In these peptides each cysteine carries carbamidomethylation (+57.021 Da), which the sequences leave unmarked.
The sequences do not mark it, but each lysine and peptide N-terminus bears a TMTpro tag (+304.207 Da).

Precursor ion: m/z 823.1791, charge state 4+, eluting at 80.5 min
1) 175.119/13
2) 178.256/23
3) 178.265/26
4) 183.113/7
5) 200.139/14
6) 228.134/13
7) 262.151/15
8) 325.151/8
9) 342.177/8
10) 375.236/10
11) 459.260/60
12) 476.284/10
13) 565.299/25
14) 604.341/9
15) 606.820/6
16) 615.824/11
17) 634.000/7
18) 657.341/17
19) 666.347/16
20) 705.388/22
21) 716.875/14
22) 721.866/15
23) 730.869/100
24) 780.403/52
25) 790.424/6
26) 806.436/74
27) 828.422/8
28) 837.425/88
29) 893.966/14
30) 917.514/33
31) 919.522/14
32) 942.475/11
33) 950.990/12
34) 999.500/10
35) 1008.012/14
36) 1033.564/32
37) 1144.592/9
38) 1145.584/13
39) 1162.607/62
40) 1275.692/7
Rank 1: IRNNDPDTTEVNLNNIENITTQTLSR
Confidence in the match: 99%
Mods: only the fixed ones
Chemical formula: C130[13C]7H230N40[15N]2O51
Mass error: +0.1 ppm
Explained intensity: 90%
Bonds covered: 20 of 25
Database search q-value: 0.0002
Protein's organism: Mus musculus
Order not fixed by the main ion series: I1-D5, P6-D7
Fragment annotation: 175.119 y1 | 200.139 NL-28 internal | 228.134 NL internal | 262.151 y2 | 342.177 NLN internal | 375.236 y3 | 459.260 b5(2+) | 476.284 y4 | 565.299 b7(2+) | 604.341 y5 | 606.820 b8-18(2+) | 615.824 b8(2+) | 657.341 b9-18(2+) | 666.347 b9(2+) | 705.388 y6 | 721.866 b10-18(2+) | 730.869 b10(2+) | 780.403 b11(2+) | 806.436 y7 | 828.422 b12-18(2+) | 837.425 b12(2+) | 893.966 b13(2+) | 917.514 b5 | 919.522 y8 | 942.475 b14-17(2+) | 950.990 b14(2+) | 999.500 b15-17(2+) | 1008.012 b15(2+) | 1033.564 y9 | 1144.592 y10-18 | 1145.584 y10-17 | 1162.607 y10 | 1275.692 y11

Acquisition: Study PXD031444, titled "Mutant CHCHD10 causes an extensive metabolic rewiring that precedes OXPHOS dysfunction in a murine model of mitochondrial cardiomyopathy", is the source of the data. Organism(s): Mus musculus. The sample: material: heart. The digest was prepared with trypsin. Tandem mass spectra were obtained on Orbitrap Fusion Lumos by means of HCD fragmentation.